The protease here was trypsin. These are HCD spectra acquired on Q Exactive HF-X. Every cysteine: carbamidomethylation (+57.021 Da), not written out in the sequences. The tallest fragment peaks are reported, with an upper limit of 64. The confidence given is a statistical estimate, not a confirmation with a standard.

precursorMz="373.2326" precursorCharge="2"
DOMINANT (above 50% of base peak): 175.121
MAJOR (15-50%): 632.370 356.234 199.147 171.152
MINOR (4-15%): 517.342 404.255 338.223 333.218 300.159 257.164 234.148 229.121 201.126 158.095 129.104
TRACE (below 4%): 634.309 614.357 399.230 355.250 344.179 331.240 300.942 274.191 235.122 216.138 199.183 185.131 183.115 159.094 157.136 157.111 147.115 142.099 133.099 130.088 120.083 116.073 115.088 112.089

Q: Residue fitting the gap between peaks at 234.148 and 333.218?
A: Gap: 99.070 | Match: valine (V) | Residue mass: 99.068

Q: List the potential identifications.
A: {"IDLAVSK": "99%"}

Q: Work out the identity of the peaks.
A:
147.115 → y1 +K
234.148 → y2 +S
333.218 → y3 +V
404.255 → y4 +A
517.342 → y5 +L
632.370 → y6 +D
229.121 → b2 +ID
129.104 → y1-H2O
130.088 → y1-NH3
216.138 → y2-H2O
614.357 → y6-H2O
201.126 → a2
300.159 → DLA internal
399.230 → DLAV internal